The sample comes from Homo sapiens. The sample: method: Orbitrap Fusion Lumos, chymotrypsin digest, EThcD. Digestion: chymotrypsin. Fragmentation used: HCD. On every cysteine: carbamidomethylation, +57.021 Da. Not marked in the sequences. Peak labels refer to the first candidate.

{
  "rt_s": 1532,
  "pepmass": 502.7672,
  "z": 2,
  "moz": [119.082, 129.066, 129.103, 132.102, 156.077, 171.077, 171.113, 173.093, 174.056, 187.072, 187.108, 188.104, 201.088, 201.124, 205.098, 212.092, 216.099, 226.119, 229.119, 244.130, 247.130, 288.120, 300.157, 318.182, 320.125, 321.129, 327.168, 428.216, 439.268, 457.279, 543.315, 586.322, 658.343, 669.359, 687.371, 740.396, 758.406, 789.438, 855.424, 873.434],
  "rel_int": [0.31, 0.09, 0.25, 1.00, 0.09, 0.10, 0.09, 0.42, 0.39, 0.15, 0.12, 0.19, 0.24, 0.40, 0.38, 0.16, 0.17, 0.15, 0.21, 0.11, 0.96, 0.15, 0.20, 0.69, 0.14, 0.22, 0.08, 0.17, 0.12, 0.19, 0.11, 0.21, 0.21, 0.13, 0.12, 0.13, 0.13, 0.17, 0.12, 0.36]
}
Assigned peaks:
  132.102 y1
  173.093 internal-TA
  187.072 internal-AD
  188.104 a2
  216.099 b2
  229.119 y2-H2O
  247.130 y2
  288.120 internal-TAD
  300.157 y3-H2O
  327.168 b3-NH3
  428.216 b8-H2O 2+
  439.268 b4-H2O
  457.279 b4
  586.322 b5
  669.359 b6-H2O
  687.371 b6
  740.396 b7-H2O
  758.406 b7
  789.438 y7
  855.424 b8-H2O
  873.434 b8
Peptide call: NTKLETADL [99%]
Modifications: none | Monoisotopic mass: 1003.5186 Da | Precursor error: +1.3 ppm | Intensity explained: 56% | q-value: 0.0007 | Organism: Homo sapiens | Order not shown by the fragments: N1-T2, K3-L4